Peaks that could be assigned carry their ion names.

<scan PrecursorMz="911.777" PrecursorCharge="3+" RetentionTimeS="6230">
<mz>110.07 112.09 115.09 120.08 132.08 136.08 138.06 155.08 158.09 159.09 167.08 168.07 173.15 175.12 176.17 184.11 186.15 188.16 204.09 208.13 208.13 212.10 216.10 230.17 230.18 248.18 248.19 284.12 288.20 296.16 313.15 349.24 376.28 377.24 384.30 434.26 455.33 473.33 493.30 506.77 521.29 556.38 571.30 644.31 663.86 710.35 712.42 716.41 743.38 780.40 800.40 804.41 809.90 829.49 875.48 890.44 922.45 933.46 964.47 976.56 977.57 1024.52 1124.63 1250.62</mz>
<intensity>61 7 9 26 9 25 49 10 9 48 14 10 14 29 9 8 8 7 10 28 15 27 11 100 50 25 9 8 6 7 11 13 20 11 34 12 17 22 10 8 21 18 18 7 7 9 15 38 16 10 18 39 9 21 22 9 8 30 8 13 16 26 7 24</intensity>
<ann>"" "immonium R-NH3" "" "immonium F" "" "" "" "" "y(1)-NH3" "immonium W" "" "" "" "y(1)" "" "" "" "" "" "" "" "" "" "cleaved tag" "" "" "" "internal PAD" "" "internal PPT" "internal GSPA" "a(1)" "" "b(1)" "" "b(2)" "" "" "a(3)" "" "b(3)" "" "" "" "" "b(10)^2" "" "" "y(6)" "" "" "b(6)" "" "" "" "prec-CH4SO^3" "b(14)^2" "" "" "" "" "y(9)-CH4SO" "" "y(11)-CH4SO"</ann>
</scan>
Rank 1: [+229.1629]-FGSPADSWWRPEPTM[+15.9949]PPTSWR
Estimated probability: 0.90
Calculated monoisotopic mass: 2732.3008 Da; Bond coverage: 8 of 20; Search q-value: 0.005; Protein: ATP-dependent RNA helicase DHX30 (DHX30, Q7L2E3); Protein positions: 146-166; Neutral mass: 2732.309 Da; Order not fixed by the main ion series: P4-D6, S7-R10, P11-T14, P16-W20

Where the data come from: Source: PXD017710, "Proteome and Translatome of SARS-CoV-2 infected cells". Sample organism: Homo sapiens. Digestion enzyme: trypsin. Recorded with HCD fragmentation (instrument: Q Exactive HF).